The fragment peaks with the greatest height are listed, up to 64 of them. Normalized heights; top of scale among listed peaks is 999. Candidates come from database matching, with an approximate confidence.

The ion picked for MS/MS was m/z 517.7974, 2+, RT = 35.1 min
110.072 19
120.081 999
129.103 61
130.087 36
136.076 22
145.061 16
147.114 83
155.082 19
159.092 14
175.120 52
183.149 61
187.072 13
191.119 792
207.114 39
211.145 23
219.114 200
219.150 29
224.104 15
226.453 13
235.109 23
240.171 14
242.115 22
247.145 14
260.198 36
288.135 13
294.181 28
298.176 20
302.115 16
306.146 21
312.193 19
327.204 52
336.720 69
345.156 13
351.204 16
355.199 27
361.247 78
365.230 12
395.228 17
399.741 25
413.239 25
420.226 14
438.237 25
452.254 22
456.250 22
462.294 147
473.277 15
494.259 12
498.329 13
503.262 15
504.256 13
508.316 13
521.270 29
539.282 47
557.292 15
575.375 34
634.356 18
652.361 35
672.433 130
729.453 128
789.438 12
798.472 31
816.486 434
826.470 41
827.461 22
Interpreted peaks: imm F (120.08), a2 (191.12), y8 (816.49), b2 (219.11), y4 (462.29), y6 (672.43), y7 (729.45), y1 (147.11), y3 (361.25), y6²⁺ (336.72), int. PI-CO (183.15), y1-H2O (129.10), int. FS-CO (207.11), y1-NH3 (130.09), y2 (260.20), y5 (575.38), y8-H2O (798.47), int. PIT-H2O (294.18), int. SGPI (355.20), y8-H2O²⁺ (399.74), int. PITT (413.24), int. FS (235.11), int. PI (211.15), int. SGP (242.12), b3 (306.15), int. GP (155.08), int. PIT (312.19), int. SG (145.06), y9-H2O²⁺ (473.28), int. SGP-H2O (224.10), b3-H2O (288.14), b4-H2O (345.16), y7²⁺ (365.23)
Hits:
  AFSGPITTLK (99%)
Formula: C48H79N11O14 | Precursor error: -0.5 ppm | Intensity explained: 84% | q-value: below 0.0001 | Neutral mass: 1033.580 Da | Residues whose order the peaks leave open: A1-F2

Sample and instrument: Digestion was done with trypsin. Fragmentation | HCD.